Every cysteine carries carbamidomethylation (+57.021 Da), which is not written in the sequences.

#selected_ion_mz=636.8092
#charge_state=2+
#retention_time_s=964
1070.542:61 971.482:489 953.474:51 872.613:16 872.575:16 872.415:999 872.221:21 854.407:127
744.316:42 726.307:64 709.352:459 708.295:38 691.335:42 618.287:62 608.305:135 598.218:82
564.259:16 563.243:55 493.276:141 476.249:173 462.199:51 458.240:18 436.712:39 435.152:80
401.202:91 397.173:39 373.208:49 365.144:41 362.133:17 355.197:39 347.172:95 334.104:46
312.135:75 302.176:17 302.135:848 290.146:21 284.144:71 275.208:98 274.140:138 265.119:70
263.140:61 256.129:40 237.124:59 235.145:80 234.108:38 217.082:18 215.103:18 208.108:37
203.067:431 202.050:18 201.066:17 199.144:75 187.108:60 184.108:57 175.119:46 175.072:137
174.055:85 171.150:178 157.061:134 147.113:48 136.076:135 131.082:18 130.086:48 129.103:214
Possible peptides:
  SDVVYTDW[Dioxidation]KK (90%)
Precursor error: +0.4 ppm
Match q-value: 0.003
From protein: Alpha-1-acid glycoprotein 1 (ORM1, P02763)
Location: 171-180
Measured neutral mass: 1271.604 Da
Order not fixed by the main ion series: S1-D2
Fragment assignments:
872.415,y6
302.135,b3
971.482,y7
709.352,y5
203.067,b2
129.103,y1-H2O
171.150,internal VV-CO
476.249,y3-NH3
493.276,y3
274.140,a3
175.072,a2
136.076,Y immonium
608.305,y4
854.407,y6-H2O
275.208,y2
347.172,internal W[Dioxidation]K
401.202,b4
598.218,internal YTDW[Dioxidation]
235.145,internal VY-CO
435.152,internal TDW[Dioxidation]
199.144,internal VV
265.119,internal YT
263.140,internal VY
1070.542,y8
187.108,internal DV-CO
237.124,internal YT-CO
563.243,internal TDW[Dioxidation]K
953.474,y7-H2O
462.199,internal DW[Dioxidation]K
373.208,a4
130.086,y1-NH3
147.113,y1
334.104,internal DW[Dioxidation]
691.335,y5-H2O
436.712,y6(2+)
217.082,internal TD
215.103,internal DV

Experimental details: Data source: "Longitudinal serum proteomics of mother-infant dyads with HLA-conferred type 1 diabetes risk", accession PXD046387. Sample from Homo sapiens. The sample: material: serum; clinical group: HLA-conferred type 1 diabetes risk. Protein cleavage by trypsin. Instrument = Q Exactive HF; fragmentation = HCD.